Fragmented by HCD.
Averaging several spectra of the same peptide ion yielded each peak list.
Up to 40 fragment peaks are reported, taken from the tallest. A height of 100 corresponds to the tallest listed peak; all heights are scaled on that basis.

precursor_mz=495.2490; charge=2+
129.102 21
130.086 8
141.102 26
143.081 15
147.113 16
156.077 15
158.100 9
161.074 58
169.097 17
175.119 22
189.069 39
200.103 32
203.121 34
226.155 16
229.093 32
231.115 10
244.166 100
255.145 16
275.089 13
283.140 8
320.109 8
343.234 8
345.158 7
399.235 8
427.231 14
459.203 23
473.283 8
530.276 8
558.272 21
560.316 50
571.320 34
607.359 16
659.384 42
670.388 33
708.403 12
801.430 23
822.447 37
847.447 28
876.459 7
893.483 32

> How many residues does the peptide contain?
9 residues.

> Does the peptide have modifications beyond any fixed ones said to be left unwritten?
No, none to report.

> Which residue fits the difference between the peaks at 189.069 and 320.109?
A difference of 131.040 is observed; it matches methionine (M), residue mass 131.040.

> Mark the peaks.
147.113 = y1 | 244.166 = y2 | 343.234 = y3 | 571.320 = y5 | 670.388 = y6 | 801.430 = y7 | 189.069 = b2 | 320.109 = b3 | 129.102 = y1-18 | 130.086 = y1-17 | 226.155 = y2-18 | 161.074 = a2 | 345.158 = int MVN | 427.231 = int VNNV | 459.203 = int MVNN

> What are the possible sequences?
GMMVNNVPK
Confidence in the match: secure
Next best: nothing close